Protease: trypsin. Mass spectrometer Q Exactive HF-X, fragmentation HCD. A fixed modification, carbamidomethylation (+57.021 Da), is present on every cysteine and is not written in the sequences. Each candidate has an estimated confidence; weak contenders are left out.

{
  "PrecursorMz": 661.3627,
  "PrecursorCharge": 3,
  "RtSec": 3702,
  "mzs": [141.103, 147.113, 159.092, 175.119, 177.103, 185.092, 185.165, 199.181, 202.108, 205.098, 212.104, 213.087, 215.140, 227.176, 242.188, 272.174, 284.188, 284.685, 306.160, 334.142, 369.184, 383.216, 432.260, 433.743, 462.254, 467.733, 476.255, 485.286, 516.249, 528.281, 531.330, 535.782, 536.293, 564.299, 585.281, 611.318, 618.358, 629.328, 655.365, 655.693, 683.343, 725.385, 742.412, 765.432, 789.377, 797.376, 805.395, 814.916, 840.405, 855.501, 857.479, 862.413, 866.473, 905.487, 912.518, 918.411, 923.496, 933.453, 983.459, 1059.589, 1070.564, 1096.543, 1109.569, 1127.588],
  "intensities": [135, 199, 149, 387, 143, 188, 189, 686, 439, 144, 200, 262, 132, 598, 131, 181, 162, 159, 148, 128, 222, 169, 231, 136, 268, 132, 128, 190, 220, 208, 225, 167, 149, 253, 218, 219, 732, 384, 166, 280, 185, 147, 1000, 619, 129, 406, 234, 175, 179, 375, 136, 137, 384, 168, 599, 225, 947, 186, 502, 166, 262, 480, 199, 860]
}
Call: KGDQVTLIGFGTFSVKER (prob. 99%)
Elemental formula: C89H144N24O27 | Calculated monoisotopic mass: 1981.0633 Da | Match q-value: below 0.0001 | Order not fixed by the main ion series: K1-V5, K16-E17
Fragment annotation: 742.412: b7, 923.496: y8, 1127.588: y10, 618.358: y5, 199.181: int LI-CO, 765.432: y6, 912.518: b9, 227.176: int LI, 175.119: y1, 629.328: b6, 866.473: y7, 855.501: b8, 655.693: precursor-NH3+++, 462.254: y8++, 1070.564: y9, 564.299: y10++, 432.260: y3, 531.330: y4, 611.318: b6-H2O, 528.281: b5, 1109.569: y10-H2O, 383.216: y6++, 905.487: y8-H2O, 535.782: y9++, 1059.589: b10, 655.365: precursor-H2O+++, 306.160: b6-H2O++, 725.385: b7-NH3, 205.098: int GF, 177.103: int GF-CO, 433.743: y7++, 215.140: int TL